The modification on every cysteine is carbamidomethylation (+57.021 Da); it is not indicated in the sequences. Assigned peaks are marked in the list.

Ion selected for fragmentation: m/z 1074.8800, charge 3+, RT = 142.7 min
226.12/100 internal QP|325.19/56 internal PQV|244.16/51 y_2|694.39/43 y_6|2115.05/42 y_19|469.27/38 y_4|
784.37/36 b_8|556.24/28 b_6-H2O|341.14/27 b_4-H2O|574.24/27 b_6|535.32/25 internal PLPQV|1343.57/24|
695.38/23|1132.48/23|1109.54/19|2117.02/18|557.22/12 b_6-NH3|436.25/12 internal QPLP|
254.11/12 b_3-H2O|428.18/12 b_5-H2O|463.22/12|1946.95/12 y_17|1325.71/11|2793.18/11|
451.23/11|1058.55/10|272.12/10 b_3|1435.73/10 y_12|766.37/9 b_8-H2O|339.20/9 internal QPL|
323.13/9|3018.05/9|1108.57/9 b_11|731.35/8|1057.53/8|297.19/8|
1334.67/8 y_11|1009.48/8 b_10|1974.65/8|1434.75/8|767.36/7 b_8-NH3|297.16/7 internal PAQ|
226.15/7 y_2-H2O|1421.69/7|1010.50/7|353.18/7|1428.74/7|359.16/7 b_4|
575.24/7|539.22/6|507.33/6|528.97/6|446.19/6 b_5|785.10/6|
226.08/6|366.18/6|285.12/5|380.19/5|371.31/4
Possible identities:
1. SPSSSQPLPQVPAPAQSQTQ[+0.9840]FHVQPQPQPK, weak, 45%
2. SPSSSQPLPQVPAPAQSQTQFHVQ[+0.9840]PQPQPK, very weak, 35%
3. other, very weak, 20%
Positional isomers that this scan does not fully resolve.

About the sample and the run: organism=Homo sapiens. Conditions of this sample: material: ectopic endometriotic stromal cells; method: SILAC spike-in standard, Q Exactive LC-MS/MS. Protein cleavage by trypsin. For these spectra the fragmentation method was HCD.